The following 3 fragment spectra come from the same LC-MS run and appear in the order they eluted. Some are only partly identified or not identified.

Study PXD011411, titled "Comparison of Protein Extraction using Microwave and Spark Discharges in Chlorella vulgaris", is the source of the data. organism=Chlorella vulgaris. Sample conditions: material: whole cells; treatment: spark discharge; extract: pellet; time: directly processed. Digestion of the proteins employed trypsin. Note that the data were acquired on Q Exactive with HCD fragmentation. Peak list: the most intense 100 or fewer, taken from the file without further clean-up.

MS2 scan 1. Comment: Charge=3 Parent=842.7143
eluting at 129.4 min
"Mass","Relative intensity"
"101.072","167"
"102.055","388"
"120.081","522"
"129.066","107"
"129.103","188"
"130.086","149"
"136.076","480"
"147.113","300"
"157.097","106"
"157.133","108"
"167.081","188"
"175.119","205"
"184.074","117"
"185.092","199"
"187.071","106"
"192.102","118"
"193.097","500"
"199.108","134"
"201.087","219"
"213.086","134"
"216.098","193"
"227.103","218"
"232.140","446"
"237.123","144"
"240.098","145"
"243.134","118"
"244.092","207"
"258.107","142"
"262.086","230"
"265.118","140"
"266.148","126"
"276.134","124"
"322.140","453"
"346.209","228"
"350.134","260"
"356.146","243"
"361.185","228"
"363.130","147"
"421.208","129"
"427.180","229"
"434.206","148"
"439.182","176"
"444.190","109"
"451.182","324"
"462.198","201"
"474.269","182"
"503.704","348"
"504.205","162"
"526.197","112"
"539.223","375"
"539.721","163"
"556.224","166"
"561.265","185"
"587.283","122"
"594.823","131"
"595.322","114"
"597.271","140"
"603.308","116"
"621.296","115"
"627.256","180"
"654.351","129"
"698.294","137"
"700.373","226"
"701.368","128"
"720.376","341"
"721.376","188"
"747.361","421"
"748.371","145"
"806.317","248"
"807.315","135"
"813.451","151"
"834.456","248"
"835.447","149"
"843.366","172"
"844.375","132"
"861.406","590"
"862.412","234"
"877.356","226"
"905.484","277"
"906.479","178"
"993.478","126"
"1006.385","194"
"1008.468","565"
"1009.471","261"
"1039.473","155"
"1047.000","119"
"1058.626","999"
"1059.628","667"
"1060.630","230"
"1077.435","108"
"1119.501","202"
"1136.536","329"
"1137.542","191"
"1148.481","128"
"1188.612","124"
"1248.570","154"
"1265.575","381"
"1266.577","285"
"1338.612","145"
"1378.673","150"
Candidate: [Carbamidomethyl]-YETPEEAEAAIEQFNGSELEGR
How sure: 45%
Other candidates: YE[Carbamidomethyl]TPEEAEAAIEQFNGSELEGR 20%
Identified fragments (best match): y8+ at 861.406, y9+ at 1008.468, imm(F) at 120.081, a1+ at 193.097, imm(Y) at 136.076, a2+ at 322.140, y2+ at 232.140, y7+ at 747.361, imm(E) at 102.055, y11+ at 1265.575, y10+ at 1136.536, b3+ at 451.182, y11+ 13C at 1266.577, y9+ 13C at 1009.471, b2+ at 350.134, b6+ at 806.317, internal PEE at 356.146, y8+ 13C at 862.412, internal PEEA at 427.180, y3+ at 361.185, b7+ at 877.356, y1+ at 175.119, y10-NH3+ at 1119.501, b8+ at 1006.385, y10+ 13C at 1137.542, y4+ at 474.269, imm(Q) at 101.072, internal PEEAE at 556.224, y12+ at 1378.673, y7+ 13C at 748.371, b6+ 13C at 807.315, b10+ at 1148.481, y5+ at 603.308, b9+ at 1077.435

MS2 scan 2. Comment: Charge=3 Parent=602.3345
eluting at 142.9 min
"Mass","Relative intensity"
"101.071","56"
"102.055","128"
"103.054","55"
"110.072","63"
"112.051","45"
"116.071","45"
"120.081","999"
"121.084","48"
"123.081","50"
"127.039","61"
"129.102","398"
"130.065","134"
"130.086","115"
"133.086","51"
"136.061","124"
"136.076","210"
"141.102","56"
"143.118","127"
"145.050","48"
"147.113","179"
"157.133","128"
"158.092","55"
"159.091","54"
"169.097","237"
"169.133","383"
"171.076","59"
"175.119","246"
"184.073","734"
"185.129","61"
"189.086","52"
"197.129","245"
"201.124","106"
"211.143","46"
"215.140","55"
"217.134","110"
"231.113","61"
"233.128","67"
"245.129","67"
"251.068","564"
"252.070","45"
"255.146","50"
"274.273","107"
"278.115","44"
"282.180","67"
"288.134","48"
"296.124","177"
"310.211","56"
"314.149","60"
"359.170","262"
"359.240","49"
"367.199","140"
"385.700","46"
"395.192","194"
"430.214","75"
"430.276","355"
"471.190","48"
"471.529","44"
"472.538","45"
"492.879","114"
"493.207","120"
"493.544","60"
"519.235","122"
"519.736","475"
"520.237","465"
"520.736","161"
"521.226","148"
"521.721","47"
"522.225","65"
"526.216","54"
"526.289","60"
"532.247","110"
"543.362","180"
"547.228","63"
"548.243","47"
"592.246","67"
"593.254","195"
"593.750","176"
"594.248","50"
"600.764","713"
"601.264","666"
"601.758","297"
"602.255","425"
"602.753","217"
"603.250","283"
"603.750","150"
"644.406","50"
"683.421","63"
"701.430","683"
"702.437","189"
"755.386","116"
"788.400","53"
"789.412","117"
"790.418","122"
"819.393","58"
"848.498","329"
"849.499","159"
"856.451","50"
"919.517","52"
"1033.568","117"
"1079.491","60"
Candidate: ESPVLPFNAFGTLAIAR at M+2
How sure: 99%
Other candidates: none
Molecular formula: C84H131N21O23
Theoretical neutral mass: 1801.9727 Da
Protein match: peptidylprolyl isomerase (D9Q98_005486, A0A9D4TM31)
Residues: 327-343
Species: Chlorella vulgaris
Order taken from the database: E1-L5, P6-A9, I15-A16
Identified fragments: imm(F) at 120.081, y7+ at 701.430, y4+ at 430.276, y8+ at 848.498, internal PFN at 359.170, y1+ at 175.119, b4-H2O+ at 395.192, y7+ 13C at 702.437, y5+ at 543.362, b3-H2O+ at 296.124, y8+ 13C at 849.499, a1+ at 102.055, y7-H2O+ at 683.421, b5+ at 526.289, internal PVL at 310.211, y1-NH3+ at 158.092, a2+ at 189.086, y6+ at 644.406, y3+ at 359.240, imm(F) 13C at 121.084

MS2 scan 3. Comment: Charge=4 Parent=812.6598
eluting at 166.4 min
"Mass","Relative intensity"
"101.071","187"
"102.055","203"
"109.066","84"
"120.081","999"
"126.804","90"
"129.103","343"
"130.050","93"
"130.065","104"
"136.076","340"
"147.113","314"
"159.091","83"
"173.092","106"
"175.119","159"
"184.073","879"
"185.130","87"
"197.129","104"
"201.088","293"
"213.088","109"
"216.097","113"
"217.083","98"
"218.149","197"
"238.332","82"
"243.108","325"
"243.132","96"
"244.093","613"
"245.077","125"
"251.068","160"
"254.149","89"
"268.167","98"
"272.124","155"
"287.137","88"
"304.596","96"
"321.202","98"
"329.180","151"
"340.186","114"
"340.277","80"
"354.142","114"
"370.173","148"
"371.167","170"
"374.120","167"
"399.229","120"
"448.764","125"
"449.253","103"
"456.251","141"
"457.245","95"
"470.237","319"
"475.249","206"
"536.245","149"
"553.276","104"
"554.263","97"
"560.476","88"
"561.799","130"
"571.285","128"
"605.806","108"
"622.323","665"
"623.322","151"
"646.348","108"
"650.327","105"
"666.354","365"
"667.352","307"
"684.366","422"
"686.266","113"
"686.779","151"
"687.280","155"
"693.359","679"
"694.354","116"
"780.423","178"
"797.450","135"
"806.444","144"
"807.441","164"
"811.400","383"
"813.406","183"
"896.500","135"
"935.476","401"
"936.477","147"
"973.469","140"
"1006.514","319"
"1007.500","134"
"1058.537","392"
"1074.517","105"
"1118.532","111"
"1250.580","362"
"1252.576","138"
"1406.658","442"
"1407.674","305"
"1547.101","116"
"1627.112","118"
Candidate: QNQVTILVNEAESAQTIGVDEAEIAFQEAK at M+2
How sure: 90%
Other candidates: QNQVTILVN[Deamidated]EAESAQTIGVDEAEIAFQEAK at M+1 5%
Molecular formula: C139H225N37O52
Theoretical neutral mass: 3244.6099 Da
Order taken from the database: Q1-N2, V8-N9, E10-I17, G18-V19, D20-E21, Q27-E28
Identified fragments (best match): imm(F) at 120.081, y6+ at 693.359, y5+ at 622.323, internal NE at 244.093, y13+ at 1406.658, b6+ at 684.366, y8+ at 935.476, b6-H2O+ at 666.354, y11+ at 1250.580, y1-H2O+ at 129.103, b2+ at 243.108, b4+ at 470.237, y9+ at 1006.514, y1+ at 147.113, b6-H2O+ 13C at 667.352, internal EA at 201.088, y4+ at 475.249, imm(E) at 102.055, y2+ at 218.149, a1+ at 101.071, b7-NH3+ at 780.423, b3+ at 371.167, y7+ 13C at 807.441, internal GVD at 272.124, y5+ 13C at 623.322, y3-H2O+ at 329.180, y8+ 13C at 936.477, y7+ at 806.444, b7+ at 797.450, b5+ at 571.285, internal DE at 245.077, b3-NH3+ at 354.142, internal NE-CO at 216.097, y21++ at 1118.532, internal EA-CO at 173.092, b5-H2O+ at 553.276, internal ES at 217.083, b5-NH3+ at 554.263, internal EI at 243.132, y4-H2O+ at 457.245, internal SAQ at 287.137, internal IA at 185.130